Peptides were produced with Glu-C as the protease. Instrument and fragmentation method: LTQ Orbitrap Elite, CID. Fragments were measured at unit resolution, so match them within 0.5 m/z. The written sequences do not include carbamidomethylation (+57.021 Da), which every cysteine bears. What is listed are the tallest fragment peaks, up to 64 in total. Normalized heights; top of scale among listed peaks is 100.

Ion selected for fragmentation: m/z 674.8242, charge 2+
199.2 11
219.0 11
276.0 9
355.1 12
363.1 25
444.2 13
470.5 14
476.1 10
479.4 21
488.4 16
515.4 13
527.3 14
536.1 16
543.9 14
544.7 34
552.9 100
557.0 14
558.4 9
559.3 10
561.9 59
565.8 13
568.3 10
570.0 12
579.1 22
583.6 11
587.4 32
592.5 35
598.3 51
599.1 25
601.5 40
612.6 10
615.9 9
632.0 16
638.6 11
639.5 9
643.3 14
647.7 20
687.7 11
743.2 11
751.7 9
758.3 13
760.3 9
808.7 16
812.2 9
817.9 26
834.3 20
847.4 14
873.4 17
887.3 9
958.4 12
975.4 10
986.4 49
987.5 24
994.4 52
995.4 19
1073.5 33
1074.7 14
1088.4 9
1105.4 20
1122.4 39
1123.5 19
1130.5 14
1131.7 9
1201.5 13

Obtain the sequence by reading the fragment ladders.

From precursor m/z 674.8242 and charge 2+, the neutral mass comes to 1347.634 Da.

y-ion series, C-terminus onward, starting at 19.018 (water plus a proton):
y2 219.0: +200.0 = a gap, perhaps A + E, or L/I + S, or T + V
y3 276.0: +57.0 = G
y4 363.1: +87.1 = S
y5 476.1: +113.0 = L/I
y 834.3: +358.2 = an open gap
y 994.4: +160.1 = C(+57.02)
y 1122.4: +128.0 = K/Q
Last y -> MH+ (whole peptide): 226.2 = a gap, perhaps E + P, or L/I + L/I

Stepping through the b ions from the N-terminus, beginning from a proton (1.007):
b 355.1: +354.1 = an open gap
b 643.3: +288.2 = a gap, perhaps C(+57.02) + K/Q
b 758.3: +115.0 = D
b 873.4: +115.1 = D
b 986.4: +113.0 = L/I
b 1073.5: +87.1 = S
b 1130.5: +57.0 = G
b 1201.5: +71.0 = A
Delta mass, final b ion to full peptide (MH+ minus water): 129.1 = E

From b 643.3, y 834.3 and the neutral mass: 128.0 = K/Q

That gives (226.2 Da)(K/Q)C(K/Q)DDLSGAE; these steps do not settle the rest. L = Leu or Ile.

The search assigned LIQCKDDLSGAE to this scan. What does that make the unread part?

The gap of 226.2 is LI, calculated 226.168.
The peptide's calculated mass is 1347.634 Da.

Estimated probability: 0.99
Peak labels: 199.2 [a2] | 219.0 [y2] | 276.0 [y3] | 355.1 [b3] | 363.1 [y4] | 476.1 [y5] | 561.9 [y10^2] | 601.5 [b11^2] | 643.3 [b5] | 758.3 [b6] | 834.3 [y8] | 873.4 [b7] | 986.4 [b8] | 987.5 [b8 13C] | 994.4 [y9] | 995.4 [y9 13C] | 1073.5 [b9] | 1074.7 [b9 13C] | 1105.4 [y10-NH3] | 1122.4 [y10] | 1123.5 [y10 13C] | 1130.5 [b10] | 1131.7 [b10 13C] | 1201.5 [b11]